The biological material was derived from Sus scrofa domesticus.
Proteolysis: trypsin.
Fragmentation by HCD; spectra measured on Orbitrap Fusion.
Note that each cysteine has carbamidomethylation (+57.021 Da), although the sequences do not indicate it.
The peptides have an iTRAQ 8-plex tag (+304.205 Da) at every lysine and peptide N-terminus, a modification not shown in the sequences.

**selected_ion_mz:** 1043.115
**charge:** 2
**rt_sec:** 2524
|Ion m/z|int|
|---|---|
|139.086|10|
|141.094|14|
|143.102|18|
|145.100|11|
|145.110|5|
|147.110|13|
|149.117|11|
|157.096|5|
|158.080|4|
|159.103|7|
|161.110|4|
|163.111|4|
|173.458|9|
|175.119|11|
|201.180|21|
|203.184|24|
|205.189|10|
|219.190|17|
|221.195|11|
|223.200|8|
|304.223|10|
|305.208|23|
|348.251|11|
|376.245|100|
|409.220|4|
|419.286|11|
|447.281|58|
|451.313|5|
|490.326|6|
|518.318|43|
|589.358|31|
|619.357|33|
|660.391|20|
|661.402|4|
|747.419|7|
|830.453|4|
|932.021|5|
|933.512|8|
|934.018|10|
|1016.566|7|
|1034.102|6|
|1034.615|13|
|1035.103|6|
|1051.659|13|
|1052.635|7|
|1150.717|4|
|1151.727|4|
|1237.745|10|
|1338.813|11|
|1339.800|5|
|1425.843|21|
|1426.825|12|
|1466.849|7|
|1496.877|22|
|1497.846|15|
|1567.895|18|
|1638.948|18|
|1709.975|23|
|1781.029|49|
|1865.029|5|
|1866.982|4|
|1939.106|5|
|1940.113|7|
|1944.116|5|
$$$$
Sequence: AAAAASTSVKPIFSR (99%)
Modified residues: only the fixed ones; Formula: C79[13C]14H157N25[15N]2O26; Theoretical neutral mass: 2084.2203 Da; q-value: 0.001; Order taken from the database: P11-I12, F13-S14
Ions assigned: 175.119 is y1 | 348.251 is a1 | 376.245 is b1 | 409.220 is y3 | 419.286 is a2 | 447.281 is b2 | 490.326 is a3 | 518.318 is b3 | 589.358 is b4 | 619.357 is y5 | 660.391 is b5 | 661.402 is y9-NH3^2 | 747.419 is b6 | 830.453 is b7-H2O | 1016.566 is b9-H2O | 1034.102 is precursor-H2O^2 | 1034.615 is precursor-NH3^2 | 1051.659 is y6 | 1150.717 is y7 | 1151.727 is y7 13C | 1237.745 is y8 | 1338.813 is y9 | 1425.843 is y10 | 1466.849 is b10 | 1496.877 is y11 | 1567.895 is y12 | 1638.948 is y13 | 1709.975 is y14